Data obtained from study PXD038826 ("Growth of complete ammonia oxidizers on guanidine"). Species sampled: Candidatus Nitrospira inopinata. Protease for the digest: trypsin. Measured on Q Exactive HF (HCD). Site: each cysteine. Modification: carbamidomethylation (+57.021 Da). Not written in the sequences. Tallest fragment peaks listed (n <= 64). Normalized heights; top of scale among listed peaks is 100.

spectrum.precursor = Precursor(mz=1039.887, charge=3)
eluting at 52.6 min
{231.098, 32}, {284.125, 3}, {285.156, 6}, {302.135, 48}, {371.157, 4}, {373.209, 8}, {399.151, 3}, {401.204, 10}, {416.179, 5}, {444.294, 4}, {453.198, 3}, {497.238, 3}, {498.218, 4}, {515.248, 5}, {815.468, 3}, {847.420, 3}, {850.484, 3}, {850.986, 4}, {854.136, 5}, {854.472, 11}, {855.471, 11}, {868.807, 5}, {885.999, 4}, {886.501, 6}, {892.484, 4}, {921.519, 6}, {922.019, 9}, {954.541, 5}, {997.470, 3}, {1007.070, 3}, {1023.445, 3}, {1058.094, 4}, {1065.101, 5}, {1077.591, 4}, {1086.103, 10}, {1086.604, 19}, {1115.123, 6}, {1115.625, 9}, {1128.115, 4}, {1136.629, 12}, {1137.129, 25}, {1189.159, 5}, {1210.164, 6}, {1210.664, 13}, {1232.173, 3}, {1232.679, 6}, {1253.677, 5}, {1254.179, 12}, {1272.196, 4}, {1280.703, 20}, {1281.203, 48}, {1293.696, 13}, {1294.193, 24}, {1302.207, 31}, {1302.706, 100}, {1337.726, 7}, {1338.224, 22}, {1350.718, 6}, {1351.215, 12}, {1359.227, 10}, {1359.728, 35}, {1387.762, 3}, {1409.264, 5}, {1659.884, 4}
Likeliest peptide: TEAVNPSFTGTK[+43.0058]AAALYRLEVPAGGEAVVR
Confidence in the match: fairly high
Formula: C137H221N39O44 | Explained intensity: 53% | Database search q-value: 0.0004 | Neutral mass: 3116.639 Da
Ions assigned:
mz,ion
444.294,y4
855.471,y9
954.541,y10 +V
850.484,y16 2+
885.999,y17 2+ +A
921.519,y18 2+ +A
1007.070,y19 2+ +K[+43.0058]
1086.103,y21 2+ +GT
1136.629,y22 2+ +T
1210.164,y23 2+ +F
1253.677,y24 2+ +S
1302.207,y25 2+ +P
1359.227,y26 2+ +N
231.098,b2 +TE
302.135,b3 +A
401.204,b4 +V
515.248,b5 +N
1077.591,y21-NH3 2+
1128.115,y22-NH3 2+
1293.696,y25-NH3 2+
1350.718,y26-NH3 2+
284.125,b3-H2O
497.238,b5-H2O
498.218,b5-NH3
373.209,a4
285.156,int(AVN)
850.986,y16 2+ 13C
886.501,y17 2+ 13C
922.019,y18 2+ 13C
1086.604,y21 2+ 13C
1137.129,y22 2+ 13C
1210.664,y23 2+ 13C
1254.179,y24 2+ 13C
1294.193,y25-NH3 2+ 13C
1351.215,y26-NH3 2+ 13C